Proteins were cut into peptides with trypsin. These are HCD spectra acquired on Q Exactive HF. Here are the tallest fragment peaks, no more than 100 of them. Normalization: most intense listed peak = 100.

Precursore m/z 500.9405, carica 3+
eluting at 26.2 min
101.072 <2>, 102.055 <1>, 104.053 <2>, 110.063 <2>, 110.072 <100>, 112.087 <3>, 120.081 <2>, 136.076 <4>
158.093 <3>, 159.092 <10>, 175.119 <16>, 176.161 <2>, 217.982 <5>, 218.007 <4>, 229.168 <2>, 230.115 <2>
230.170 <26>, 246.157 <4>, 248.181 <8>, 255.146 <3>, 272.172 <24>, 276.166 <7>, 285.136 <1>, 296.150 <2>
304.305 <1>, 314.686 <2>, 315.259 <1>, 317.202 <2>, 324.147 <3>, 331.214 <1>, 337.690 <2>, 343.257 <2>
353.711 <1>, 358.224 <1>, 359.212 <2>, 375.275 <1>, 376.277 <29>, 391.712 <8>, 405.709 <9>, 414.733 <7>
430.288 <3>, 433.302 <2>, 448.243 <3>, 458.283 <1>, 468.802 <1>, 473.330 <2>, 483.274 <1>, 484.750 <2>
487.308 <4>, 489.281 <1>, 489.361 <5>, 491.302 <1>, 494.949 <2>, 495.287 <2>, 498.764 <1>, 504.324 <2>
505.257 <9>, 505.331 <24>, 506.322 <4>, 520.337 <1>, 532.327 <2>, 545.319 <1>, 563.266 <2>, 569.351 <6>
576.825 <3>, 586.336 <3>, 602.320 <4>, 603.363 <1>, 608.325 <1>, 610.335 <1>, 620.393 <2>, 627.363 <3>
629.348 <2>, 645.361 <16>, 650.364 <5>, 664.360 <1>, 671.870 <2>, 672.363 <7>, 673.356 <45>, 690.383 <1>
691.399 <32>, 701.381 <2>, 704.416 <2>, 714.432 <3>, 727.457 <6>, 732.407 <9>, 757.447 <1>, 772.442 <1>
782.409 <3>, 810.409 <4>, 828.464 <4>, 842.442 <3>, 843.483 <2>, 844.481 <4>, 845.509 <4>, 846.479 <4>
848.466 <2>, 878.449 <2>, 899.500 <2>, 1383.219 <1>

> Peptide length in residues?
9 residues long.

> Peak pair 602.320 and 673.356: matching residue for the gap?
They sit 71.036 apart, and that matches alanine (A) (residue mass 71.037).

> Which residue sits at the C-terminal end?
Lysine (K)

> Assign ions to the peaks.
376.277 (y1); 691.399 (y3); 828.464 (y4); 414.733 (y4++); 899.500 (y5); 317.202 (b1); 448.243 (b2); 505.257 (b3); 602.320 (b4); 673.356 (b5); 810.409 (b6); 405.709 (b6++); 563.266 (b8++); 487.308 (y2-H2O); 337.690 (y3-NH3++); 645.361 (a5); 296.150 (int. HW-CO); 324.147 (int. HW); 102.055 (Imm-E); 104.053 (Imm-M); 110.072 (Imm-H); 159.092 (Imm-W); 230.170 (cleaved tag)

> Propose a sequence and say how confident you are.
(+229.16)-SMGPAHWEK(+229.16) [0.99]